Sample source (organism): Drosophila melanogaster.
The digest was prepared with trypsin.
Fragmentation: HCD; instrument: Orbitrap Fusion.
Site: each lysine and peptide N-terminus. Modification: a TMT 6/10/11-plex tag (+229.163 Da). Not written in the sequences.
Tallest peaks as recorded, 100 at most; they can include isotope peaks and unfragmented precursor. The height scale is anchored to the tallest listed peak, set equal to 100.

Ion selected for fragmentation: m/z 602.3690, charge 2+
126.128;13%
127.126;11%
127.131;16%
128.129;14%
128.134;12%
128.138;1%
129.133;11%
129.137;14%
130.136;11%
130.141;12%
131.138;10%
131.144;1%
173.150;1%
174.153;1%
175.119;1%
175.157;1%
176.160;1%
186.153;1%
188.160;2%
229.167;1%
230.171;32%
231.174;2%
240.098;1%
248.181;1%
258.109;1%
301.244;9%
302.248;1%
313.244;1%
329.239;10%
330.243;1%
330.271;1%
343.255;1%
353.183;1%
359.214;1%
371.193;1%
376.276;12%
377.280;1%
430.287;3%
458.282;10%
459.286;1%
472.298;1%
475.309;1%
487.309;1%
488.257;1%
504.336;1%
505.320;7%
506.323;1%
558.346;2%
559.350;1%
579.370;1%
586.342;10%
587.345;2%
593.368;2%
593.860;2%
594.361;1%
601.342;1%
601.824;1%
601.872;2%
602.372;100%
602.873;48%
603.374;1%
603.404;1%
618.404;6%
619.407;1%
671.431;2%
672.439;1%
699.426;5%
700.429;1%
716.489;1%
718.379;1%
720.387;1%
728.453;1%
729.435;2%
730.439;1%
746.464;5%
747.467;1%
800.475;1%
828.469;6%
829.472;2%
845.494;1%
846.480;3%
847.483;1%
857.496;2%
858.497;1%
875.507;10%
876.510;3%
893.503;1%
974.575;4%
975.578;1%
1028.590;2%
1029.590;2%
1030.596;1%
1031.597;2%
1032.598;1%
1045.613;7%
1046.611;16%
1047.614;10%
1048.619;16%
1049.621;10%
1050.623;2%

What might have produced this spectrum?
1) EVAGIEK (prob. 95%)

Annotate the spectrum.
126.13 (tag reporter); 127.13 (tag reporter); 127.13 (tag reporter); 128.13 (tag reporter); 128.13 (tag reporter); 128.14 (tag reporter); 129.13 (tag reporter); 129.14 (tag reporter); 130.14 (tag reporter); 130.14 (tag reporter); 131.14 (tag reporter); 131.14 (tag reporter); 230.17 (tag ion); 231.17 (tag ion isotope); 359.21 (b1); 371.19 (internal AGIE); 376.28 (y1); 377.28 (y1 isotope); 430.29 (a2); 458.28 (b2); 459.29 (b2 isotope); 487.31 (y2-H2O); 505.32 (y2); 506.32 (y2 isotope); 558.35 (a4); 559.35 (a4 isotope); 586.34 (b4); 587.35 (b4 isotope); 593.37 (precursor-H2O++); 593.86 (precursor-NH3++); 594.36 (precursor-NH3++ isotope); 602.37 (precursor++); 602.87 (precursor++ isotope); 603.37 (precursor++ 2nd isotope); 618.40 (y3); 619.41 (y3 isotope); 671.43 (a5); 672.44 (a5 isotope); 699.43 (b5); 700.43 (b5 isotope); 728.45 (y5-H2O); 729.44 (y5-NH3); 730.44 (y5-NH3 isotope); 746.46 (y5); 747.47 (y5 isotope); 800.48 (a6); 828.47 (b6); 829.47 (b6 isotope)

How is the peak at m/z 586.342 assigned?
That's b4 at m/z 586.342, in other words the first 4 residues (EVAG), charge 1+.

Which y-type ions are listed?
y1, y2, y3 and y5.